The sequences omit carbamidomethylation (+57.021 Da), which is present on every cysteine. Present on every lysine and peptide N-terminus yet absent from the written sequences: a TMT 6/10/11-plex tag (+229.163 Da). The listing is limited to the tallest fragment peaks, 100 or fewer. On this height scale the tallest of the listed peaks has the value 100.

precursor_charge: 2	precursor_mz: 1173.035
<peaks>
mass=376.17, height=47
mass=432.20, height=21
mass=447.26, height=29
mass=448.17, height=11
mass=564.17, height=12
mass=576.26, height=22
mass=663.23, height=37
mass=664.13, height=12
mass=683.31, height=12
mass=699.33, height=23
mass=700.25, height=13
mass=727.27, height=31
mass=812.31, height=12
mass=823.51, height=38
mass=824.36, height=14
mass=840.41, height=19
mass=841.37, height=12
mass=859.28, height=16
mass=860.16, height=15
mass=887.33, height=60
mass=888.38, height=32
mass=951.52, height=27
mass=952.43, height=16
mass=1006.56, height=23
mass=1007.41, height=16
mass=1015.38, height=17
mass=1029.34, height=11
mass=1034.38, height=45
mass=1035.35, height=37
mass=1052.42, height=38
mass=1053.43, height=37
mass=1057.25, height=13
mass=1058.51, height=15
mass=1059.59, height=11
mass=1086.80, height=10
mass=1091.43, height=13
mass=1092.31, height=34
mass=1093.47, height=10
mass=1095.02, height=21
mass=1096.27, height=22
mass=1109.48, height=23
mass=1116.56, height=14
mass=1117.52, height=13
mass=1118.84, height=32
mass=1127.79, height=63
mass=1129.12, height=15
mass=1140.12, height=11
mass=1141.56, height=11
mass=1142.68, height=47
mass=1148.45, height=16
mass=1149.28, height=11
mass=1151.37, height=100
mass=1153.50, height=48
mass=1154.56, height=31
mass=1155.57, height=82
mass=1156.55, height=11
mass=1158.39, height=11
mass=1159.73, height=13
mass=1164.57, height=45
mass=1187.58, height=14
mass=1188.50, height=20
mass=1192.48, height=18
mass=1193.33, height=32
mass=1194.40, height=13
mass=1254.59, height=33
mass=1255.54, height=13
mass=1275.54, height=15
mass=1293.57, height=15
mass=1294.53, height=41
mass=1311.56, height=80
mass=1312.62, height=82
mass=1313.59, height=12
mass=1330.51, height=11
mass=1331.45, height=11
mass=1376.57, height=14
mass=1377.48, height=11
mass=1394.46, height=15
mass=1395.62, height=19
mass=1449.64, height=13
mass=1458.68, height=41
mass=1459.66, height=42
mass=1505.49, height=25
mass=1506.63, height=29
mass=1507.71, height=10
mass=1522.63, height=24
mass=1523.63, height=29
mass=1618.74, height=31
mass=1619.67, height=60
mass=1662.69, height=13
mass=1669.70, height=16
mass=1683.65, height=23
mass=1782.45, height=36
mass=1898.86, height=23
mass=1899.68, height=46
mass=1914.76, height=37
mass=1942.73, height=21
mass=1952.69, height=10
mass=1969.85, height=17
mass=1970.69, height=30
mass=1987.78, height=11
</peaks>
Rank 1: SDSGTYGCTATSNMGSYK, probability 90%
PTMs: only the fixed ones; Chemical formula: C91[13C]8H155N23[15N]2O36S2; Calculated monoisotopic mass: 2344.0717 Da; Cleavages seen: 9 of 17; Observed mass: 2344.055 Da; Residues whose order the peaks leave open: S1-D2, S3-G4, T5-Y6, G7-C8, S12-M14, G15-Y17
Peak assignments: 376.17 y1 | 432.20 b2 | 576.26 b4 | 683.31 y4 | 812.31 a6 | 840.41 b6 | 841.37 b6 13C | 1015.38 y7 | 1029.34 a8 | 1057.25 b8 | 1116.56 y8 | 1158.39 b9 | 1187.58 y9 | 1312.62 b11-H2O | 1313.59 b11-H2O 13C | 1330.51 b11 | 1331.45 b11 13C | 1505.49 y12 | 1506.63 y12 13C | 1662.69 b14 | 1952.69 b17-NH3 | 1969.85 b17

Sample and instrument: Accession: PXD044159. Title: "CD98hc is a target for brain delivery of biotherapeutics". The sample material stems from Homo sapiens. Peptides were generated by digestion with trypsin. Instrument used: Orbitrap Fusion. Fragmentation used: CID. The fragment scans are low resolution (about ±0.5 m/z).